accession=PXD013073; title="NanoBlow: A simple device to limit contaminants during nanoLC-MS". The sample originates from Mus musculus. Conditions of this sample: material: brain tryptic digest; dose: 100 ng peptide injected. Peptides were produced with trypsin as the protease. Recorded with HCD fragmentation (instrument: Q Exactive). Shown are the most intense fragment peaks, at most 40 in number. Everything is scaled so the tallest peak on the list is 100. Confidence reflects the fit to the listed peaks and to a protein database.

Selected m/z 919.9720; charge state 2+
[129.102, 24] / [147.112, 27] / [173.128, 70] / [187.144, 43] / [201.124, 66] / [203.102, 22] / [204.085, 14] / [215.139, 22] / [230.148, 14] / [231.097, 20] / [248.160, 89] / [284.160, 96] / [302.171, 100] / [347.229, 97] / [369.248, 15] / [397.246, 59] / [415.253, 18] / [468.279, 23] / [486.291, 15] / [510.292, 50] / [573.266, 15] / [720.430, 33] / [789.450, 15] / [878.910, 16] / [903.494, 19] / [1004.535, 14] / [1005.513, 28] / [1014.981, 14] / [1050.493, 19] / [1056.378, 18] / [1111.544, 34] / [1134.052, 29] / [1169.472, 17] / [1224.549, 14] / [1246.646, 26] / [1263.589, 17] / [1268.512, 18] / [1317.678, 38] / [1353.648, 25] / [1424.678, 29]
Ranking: not identified